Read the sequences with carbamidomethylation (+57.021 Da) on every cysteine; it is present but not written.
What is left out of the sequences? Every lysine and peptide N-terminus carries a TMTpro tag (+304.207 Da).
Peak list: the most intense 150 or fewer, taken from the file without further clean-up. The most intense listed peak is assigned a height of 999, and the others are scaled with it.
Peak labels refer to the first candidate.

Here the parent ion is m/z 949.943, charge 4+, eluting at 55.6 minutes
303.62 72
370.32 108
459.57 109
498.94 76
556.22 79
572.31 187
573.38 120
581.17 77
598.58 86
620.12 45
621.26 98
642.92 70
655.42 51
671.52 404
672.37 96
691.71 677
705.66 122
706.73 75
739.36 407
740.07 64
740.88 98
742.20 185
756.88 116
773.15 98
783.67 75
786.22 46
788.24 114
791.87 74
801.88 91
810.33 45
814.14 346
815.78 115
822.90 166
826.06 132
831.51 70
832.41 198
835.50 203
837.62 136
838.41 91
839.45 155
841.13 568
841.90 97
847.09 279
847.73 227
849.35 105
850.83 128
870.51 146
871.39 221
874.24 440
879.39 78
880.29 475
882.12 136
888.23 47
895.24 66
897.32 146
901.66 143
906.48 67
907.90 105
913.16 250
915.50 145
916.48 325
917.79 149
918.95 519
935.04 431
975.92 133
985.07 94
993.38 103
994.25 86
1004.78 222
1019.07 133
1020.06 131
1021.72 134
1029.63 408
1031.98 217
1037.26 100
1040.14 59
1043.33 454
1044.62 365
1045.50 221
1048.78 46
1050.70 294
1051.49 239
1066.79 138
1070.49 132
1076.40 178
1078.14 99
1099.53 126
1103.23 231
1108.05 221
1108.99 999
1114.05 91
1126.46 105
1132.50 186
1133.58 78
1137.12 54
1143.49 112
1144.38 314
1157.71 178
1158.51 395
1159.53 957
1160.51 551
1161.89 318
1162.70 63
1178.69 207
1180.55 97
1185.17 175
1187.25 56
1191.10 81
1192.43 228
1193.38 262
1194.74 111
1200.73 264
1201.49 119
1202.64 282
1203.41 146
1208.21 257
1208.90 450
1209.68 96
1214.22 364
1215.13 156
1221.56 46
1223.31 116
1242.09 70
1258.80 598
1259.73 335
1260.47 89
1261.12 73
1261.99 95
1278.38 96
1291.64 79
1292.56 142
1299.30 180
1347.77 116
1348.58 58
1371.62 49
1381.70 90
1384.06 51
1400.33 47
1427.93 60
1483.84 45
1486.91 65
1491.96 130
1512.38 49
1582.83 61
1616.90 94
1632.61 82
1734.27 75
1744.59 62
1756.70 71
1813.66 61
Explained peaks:
572.31: y5+
671.52: y6+
672.37: y6+ 13C
691.71: b6++
739.36: b13+++
742.20: y13++
847.09: b16+++
849.35: y15++
906.48: y16++
915.50: y8+
993.38: b11++
1044.62: y9+
1045.50: y9+ 13C
1050.70: b12++
1108.05: b13++
1132.50: b24+++
1143.49: y20++
1157.71: b14++
1159.53: y10+
1160.51: y10+ 13C
1208.21: y21++ or b26+++
1258.80: y11+
1259.73: y11+ 13C
1381.70: b6+
Leading candidate: REDKEDEDDEDDDVSHVDEEDVLGVQR at M+1 0.80
Observed mass: 3795.743 Da (M+1 peak)

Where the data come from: The origin of the sample is Mus musculus. Sample conditions: material: liver; mixed channels: liver from 8 mouse strains (129S1/SvImJ, A/J, C57BL/6J, CAST/EiJ, NOD/ShiLtJ, NZO/HlLtJ, PWK/PhJ, WSB/EiJ). Protease for the digest: trypsin. Acquisition details: instrument Orbitrap Eclipse, fragmentation CID. Fragment tolerance: 0.5 m/z.